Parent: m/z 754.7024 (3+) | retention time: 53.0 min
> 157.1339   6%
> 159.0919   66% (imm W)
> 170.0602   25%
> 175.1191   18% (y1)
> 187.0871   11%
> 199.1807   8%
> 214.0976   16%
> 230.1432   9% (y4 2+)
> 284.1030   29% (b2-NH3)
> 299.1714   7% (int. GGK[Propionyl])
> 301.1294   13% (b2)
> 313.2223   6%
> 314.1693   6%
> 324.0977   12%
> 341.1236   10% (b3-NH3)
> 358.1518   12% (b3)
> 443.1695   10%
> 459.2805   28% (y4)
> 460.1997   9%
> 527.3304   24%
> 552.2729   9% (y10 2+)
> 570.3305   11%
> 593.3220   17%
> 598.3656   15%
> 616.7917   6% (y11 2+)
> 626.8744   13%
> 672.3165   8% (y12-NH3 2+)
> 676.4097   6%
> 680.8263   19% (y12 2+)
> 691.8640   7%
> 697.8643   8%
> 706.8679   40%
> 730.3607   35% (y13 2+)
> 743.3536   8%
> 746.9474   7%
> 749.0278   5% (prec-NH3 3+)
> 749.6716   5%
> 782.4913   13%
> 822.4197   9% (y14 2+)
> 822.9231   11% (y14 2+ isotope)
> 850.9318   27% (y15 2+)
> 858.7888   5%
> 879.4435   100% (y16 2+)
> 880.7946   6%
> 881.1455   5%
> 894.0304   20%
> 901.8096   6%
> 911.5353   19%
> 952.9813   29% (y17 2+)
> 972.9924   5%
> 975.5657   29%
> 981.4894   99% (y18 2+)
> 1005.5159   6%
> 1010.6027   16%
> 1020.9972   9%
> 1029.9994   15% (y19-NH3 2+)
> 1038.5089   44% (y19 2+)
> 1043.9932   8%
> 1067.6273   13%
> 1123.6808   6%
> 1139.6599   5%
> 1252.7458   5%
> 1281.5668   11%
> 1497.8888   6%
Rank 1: WNGFGGK[Propionyl]VQEGETIEDGARR
ID confidence: probable, 90%
PTMs: propionylation on K7
Share of listed intensity explained: 57%
Cleavages seen: 12 of 19
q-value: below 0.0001
Protein's organism: Homo sapiens
Precursor neutral mass: 2261.085 Da
Order not shown by the fragments: G11-D16, G17-R19

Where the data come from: Sample source (organism): Homo sapiens. Recorded for this sample: strain: U2OS; material: cells (histone gel bands from total extract). Digestion of the proteins employed trypsin. Measured on Q Exactive HF (HCD).